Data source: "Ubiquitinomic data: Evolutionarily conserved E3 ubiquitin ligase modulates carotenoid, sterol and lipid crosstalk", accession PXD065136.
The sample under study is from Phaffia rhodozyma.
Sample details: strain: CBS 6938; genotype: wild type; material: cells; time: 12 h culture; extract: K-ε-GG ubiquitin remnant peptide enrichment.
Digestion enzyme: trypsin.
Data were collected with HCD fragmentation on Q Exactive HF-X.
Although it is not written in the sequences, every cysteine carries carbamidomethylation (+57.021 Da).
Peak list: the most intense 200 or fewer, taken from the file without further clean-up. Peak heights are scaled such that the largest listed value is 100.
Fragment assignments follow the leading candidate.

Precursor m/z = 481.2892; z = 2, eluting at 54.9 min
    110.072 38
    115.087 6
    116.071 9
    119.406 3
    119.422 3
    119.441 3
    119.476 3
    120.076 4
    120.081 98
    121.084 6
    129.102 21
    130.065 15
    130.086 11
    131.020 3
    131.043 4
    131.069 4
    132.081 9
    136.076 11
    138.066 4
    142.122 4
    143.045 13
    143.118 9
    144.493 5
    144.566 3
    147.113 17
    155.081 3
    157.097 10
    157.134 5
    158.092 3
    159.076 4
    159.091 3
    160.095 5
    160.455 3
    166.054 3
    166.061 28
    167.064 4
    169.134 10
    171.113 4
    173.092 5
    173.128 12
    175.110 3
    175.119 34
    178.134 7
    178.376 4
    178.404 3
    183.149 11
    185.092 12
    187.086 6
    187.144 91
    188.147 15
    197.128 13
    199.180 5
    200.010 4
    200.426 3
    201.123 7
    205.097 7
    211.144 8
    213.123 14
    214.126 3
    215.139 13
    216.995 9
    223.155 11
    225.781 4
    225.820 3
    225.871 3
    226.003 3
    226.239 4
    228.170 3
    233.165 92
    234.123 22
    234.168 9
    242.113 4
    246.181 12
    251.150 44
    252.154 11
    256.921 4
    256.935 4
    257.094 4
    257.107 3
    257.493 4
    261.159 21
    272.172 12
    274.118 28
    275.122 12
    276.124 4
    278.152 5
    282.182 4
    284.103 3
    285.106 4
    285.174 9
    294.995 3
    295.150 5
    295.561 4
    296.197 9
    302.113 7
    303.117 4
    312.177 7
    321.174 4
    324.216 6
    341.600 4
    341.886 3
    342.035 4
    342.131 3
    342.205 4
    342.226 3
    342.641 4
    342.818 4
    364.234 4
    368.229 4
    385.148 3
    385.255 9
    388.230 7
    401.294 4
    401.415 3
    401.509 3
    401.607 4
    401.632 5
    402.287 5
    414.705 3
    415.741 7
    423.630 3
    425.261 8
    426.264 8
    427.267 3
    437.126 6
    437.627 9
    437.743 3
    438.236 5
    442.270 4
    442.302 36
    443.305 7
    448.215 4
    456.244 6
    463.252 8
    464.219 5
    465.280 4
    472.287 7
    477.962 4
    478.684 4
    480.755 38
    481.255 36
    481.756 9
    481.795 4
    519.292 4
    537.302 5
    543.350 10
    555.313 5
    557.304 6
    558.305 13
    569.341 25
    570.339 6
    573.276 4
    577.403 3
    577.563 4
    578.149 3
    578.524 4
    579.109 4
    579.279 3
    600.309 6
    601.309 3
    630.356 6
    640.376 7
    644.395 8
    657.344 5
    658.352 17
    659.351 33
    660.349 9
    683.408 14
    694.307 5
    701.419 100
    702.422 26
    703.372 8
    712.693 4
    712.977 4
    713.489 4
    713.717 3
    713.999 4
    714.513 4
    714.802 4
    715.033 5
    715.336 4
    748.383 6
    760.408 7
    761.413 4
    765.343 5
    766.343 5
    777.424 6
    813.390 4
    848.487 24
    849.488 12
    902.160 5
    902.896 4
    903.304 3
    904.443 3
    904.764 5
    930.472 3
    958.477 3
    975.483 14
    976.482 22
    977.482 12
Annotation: 147.113 is y1, 246.181 is y2, 442.302 is y4, 543.350 is y5, 644.395 is y6, 701.419 is y7, 848.487 is y8, 261.159 is b2, 129.102 is y1-H2O, 130.086 is y1-NH3, 228.170 is y2-H2O, 683.408 is y7-H2O, 342.205 is y7-H2O++, 415.741 is y8-H2O++, 233.165 is a2, 472.287 is precursor-H2O++, 296.197 is internal PVV, 120.081 is imm F, 121.084 is imm F M+1, 234.168 is a2 M+1, 443.305 is y4 M+1, 702.422 is y7 M+1, 849.488 is y8 M+1
Proposed peptide: LFGTTPVVK
How sure: 0.99
Chemical formula: C46H76N10O12; Theoretical neutral mass: 960.5644 Da; Mass error: -0.6 ppm; Explained intensity: 29%; Bonds covered: 7 of 8; Organism: Phaffia rhodozyma